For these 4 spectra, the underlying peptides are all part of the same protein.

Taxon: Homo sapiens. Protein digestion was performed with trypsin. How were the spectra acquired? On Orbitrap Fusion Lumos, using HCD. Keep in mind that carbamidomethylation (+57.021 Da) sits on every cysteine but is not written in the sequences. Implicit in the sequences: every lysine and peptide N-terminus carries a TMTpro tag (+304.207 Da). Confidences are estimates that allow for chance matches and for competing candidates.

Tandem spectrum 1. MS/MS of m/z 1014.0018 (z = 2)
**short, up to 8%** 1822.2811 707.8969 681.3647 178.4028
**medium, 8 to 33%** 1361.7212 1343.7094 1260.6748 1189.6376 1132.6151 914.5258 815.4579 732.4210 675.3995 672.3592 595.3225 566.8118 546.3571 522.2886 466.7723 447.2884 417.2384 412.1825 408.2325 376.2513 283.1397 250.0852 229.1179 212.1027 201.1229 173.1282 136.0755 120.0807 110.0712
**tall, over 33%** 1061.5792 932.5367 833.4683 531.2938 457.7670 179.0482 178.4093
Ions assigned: {"y1 +C": 179.05, "y2 +A": 250.09, "b1 +A": 376.25, "b2 +A": 447.29, "b3 +V": 546.36, "b4 +E": 675.40, "b5 +G": 732.42, "b6 +T": 833.47, "b7 +V": 932.54, "b8 +E": 1061.58, "b9 +A": 1132.62, "b10 +G": 1189.64, "b11 +A": 1260.67, "b12 +T": 1361.72, "b6-H2O": 815.46, "b7-H2O": 914.53, "b12-H2O": 1343.71, "int. TV-CO": 173.13, "int. TV": 201.12, "int. VE": 229.12}
Sequence: AAVEGTVEAGATVESTAC
Confidence: 99%

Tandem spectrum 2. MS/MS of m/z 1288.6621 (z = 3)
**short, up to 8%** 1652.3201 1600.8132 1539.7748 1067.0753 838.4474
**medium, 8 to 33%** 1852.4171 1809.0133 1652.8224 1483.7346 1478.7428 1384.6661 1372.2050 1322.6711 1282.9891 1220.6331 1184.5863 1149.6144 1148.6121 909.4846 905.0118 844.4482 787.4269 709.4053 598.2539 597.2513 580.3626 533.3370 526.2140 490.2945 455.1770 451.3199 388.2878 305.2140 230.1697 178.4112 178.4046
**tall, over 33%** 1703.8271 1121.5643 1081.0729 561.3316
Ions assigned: {"y1 +K": 451.32, "y2 +E": 580.36, "y3 +E": 709.41, "y4 +E": 838.45, "y5 +A": 909.48, "y7 +PD": 1121.56, "y8 +V": 1220.63, "y12": 1703.83, "y25 2+": 1652.32, "b3 +GGA": 490.29, "b4 +A": 561.33, "b6 +PE": 787.43, "b7 +G": 844.45, "b10 +PNE": 1184.59, "b12 +AE": 1384.67, "b13 +V": 1483.73, "b17 2+": 1081.07, "b21 2+": 1322.67, "b22 2+ +V": 1372.21, "a4": 533.34, "p-NH3 3+": 1282.99, "tag ion": 305.21, "y25 2+ isotope": 1652.82}
Sequence: GGAAPEGPNEAEVTSGKPEQEVPDAEEEK
Confidence: 99%

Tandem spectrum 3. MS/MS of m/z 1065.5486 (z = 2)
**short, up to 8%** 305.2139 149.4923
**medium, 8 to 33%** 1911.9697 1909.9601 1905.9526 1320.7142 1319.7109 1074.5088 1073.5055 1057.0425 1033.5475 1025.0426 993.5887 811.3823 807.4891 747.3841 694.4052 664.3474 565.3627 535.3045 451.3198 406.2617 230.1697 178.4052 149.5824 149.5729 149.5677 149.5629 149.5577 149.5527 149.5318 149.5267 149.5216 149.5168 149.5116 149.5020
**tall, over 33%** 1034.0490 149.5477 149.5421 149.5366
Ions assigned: {"y1 +K": 451.32, "y2 +N": 565.36, "y3 +E": 694.41, "y4 +L": 807.49, "y6 +SV": 993.59, "y9 +PND": 1319.71, "b1 +T": 406.26, "b2 +E": 535.30, "b3 +E": 664.35, "b4 +M(+15.99)": 811.38, "b4-CH4SO": 747.38, "b7-CH4SO": 1073.51, "p-CH4SO 2+": 1033.55, "p-NH3 2+": 1057.04, "tag ion": 305.21, "b7-CH4SO isotope": 1074.51, "y9 isotope": 1320.71}
Sequence: TEEM(+15.99)PNDSVLENK
Confidence: 99%

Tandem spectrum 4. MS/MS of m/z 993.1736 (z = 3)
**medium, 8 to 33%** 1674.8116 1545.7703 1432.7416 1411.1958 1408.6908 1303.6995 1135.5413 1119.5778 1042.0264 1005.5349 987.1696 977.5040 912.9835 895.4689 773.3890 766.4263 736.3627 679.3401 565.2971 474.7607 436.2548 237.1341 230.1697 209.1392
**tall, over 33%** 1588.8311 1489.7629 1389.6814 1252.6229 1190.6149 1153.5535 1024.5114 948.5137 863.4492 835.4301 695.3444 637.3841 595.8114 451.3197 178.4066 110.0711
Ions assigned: {"y1 +K": 451.32, "y3 +GE": 637.38, "y4 +E": 766.43, "y5 +E": 895.47, "y6 +E": 1024.51, "y7 +E": 1153.55, "y8 +V": 1252.62, "y9 +H": 1389.68, "y9 2+": 695.34, "y11 +GV": 1545.77, "y11 2+": 773.39, "y12 +E": 1674.81, "b1 +M": 436.25, "b2 +E": 565.30, "b3 +N": 679.34, "b4 +G": 736.36, "b5 +V": 835.43, "b6 +L": 948.51, "b7 +G": 1005.53, "b8 +N": 1119.58, "b9 +A": 1190.61, "b10 +L": 1303.70, "b11 +E": 1432.74, "b12 +G": 1489.76, "b13 +V": 1588.83, "b14 2+ +H": 863.45, "b15 2+ +V": 912.98, "b16 2+ +E": 977.50, "b17 2+ +E": 1042.03, "y7-H2O": 1135.54, "p-H2O 3+": 987.17, "int. VH-CO": 209.14, "int. VH": 237.13, "imm. H": 110.07}
Sequence: MENGVLGNALEGVHVEEEEGEK
Confidence: 99%

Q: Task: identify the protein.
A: Nuclear autoantigenic sperm protein (NASP, P49321).

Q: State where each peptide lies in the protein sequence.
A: MENGVLGNALEGVHVEEEEGEK (101-122), GGAAPEGPNEAEVTSGKPEQEVPDAEEEK (215-243), TEEMPNDSVLENK (490-502), AAVEGTVEAGATVESTAC (771-788).

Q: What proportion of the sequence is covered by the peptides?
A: 82 of 788 residues covered (10%).